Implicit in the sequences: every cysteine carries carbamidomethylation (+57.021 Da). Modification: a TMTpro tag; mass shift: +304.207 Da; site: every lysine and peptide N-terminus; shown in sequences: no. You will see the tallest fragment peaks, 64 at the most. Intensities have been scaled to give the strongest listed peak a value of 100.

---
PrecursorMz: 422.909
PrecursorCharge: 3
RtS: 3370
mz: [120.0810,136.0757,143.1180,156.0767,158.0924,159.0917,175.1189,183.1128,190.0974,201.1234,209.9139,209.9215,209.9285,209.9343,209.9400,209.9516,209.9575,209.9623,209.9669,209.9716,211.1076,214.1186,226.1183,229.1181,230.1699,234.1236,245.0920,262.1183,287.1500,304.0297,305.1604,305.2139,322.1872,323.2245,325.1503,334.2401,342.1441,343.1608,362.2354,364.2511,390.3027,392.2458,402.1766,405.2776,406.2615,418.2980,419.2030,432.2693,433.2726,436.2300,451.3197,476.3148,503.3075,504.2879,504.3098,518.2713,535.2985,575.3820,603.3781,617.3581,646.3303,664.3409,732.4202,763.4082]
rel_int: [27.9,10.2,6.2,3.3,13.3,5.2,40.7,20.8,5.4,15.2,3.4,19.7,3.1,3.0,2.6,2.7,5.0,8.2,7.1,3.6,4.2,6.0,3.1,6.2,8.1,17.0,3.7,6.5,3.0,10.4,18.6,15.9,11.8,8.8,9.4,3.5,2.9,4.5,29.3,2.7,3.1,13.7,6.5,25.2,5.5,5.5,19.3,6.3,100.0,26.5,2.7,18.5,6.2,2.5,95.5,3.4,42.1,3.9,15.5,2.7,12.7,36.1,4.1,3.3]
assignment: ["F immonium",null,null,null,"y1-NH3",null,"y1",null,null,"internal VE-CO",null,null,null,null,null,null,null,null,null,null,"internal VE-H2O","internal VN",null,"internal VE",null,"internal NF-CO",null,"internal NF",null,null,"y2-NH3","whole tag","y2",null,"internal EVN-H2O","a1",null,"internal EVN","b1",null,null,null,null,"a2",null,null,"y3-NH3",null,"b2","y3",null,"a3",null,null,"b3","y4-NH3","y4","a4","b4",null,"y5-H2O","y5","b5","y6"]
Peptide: GAAVEVNFR - confident
Calculated mass: 1265.7053 Da; Intensity explained: 75%; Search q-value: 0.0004; Neutral mass: 1265.705 Da

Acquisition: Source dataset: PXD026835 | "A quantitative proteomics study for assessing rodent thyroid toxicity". The sample was prepared from Rattus norvegicus. Tissue lysed in RIPA buffer with inhibitors; SP3 digestion with trypsin; TMTpro 16-plex labelling; two fractions; nano-LC (UltiMate 3000, NanoMate ESI) on Q Exactive HF, top-15 data-dependent acquisition. Proteins were proteolysed with trypsin. Acquired on Q Exactive HF with HCD.